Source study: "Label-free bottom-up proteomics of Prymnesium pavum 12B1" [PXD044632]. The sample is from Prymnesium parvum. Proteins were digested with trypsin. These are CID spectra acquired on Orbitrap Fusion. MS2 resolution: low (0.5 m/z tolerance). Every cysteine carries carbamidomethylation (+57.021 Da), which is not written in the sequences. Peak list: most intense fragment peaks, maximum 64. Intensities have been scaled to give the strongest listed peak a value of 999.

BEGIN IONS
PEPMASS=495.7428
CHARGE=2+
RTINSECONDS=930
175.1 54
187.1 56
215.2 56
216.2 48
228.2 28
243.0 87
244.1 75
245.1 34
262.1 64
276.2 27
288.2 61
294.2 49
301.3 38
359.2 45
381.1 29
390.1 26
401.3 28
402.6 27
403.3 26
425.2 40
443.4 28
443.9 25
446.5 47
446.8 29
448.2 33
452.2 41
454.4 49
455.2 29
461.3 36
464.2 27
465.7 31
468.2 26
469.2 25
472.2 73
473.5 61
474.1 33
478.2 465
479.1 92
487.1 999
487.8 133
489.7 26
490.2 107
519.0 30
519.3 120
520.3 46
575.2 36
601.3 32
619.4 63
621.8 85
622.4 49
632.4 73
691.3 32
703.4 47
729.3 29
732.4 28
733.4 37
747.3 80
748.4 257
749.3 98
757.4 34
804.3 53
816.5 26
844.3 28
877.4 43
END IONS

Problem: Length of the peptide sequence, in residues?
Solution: Its length is 9 residues.

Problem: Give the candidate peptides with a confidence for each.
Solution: GEATIEQSR, probability 0.99

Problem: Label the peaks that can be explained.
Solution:
175.1: y(1)
187.1: b(2)
262.1: y(2)
359.2: b(4)
390.1: y(3)
472.2: b(5)
487.1: precursor-H2O 2+
519.3: y(4)
520.3: y(4) M+1
601.3: b(6)
632.4: y(5)
729.3: b(7)
733.4: y(6)
804.3: y(7)
816.5: b(8)

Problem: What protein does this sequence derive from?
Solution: Thiaminase-2/PQQC domain-containing protein (AB1Y20_007255, A0AB34IX39), residues 60 to 68.